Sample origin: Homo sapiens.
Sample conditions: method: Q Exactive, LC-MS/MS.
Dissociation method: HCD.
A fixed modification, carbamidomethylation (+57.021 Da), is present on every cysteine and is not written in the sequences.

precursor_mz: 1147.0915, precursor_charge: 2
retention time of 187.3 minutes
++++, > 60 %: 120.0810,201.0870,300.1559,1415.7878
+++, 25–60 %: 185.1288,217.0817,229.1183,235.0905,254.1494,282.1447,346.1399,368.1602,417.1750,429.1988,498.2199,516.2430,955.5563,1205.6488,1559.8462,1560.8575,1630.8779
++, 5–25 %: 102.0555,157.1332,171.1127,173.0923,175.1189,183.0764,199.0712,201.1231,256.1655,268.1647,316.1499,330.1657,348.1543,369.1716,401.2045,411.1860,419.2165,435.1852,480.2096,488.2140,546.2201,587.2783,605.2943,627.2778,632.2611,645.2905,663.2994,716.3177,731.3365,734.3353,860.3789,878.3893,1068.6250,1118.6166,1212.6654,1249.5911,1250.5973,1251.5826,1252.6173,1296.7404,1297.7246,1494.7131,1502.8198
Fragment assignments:
m/z 235.0905: y2 +DT
m/z 419.2165: y4 +AL
m/z 955.5563: y9
m/z 1118.6166: y10 +Y
m/z 1205.6488: y11 +S
m/z 1415.7878: y13 +PL
m/z 1502.8198: y14 +S
m/z 1559.8462: y15 +G
m/z 1630.8779: y16 +A
m/z 201.0870: b2 +EA
m/z 300.1559: b3 +V
m/z 429.1988: b4 +E
m/z 663.2994: b6 +SF
m/z 734.3353: b7 +A
m/z 878.3893: b9 +GS
m/z 1494.7131: b14
m/z 217.0817: y2-H2O
m/z 330.1657: y3-H2O
m/z 401.2045: y4-H2O
m/z 183.0764: b2-H2O
m/z 282.1447: b3-H2O
m/z 411.1860: b4-H2O
m/z 498.2199: b5-H2O
m/z 645.2905: b6-H2O
m/z 716.3177: b7-H2O
m/z 860.3789: b9-H2O
m/z 102.0555: a1
m/z 173.0923: a2
m/z 157.1332: int AI-CO
m/z 171.1127: int AV
m/z 185.1288: int AI
m/z 201.1231: int LS
m/z 229.1183: int VE
m/z 256.1655: int AIA
m/z 268.1647: int PVA
m/z 316.1499: int VES
m/z 435.1852: int ESFA
m/z 120.0810: Imm-F
m/z 1560.8575: y15 M+1
Assignment: EAVESFAGSPLSYRPVAIALDT
ID confidence: 0.99
Runners-up: none
Modifications: none | Precursor error: +2.0 ppm | Bond coverage: 13 of 21 | Source protein: Pyruvate kinase PKLR (PKLR, P30613) | Residues: 136-157 | Organism: Homo sapiens | Neutral mass: 2292.168 Da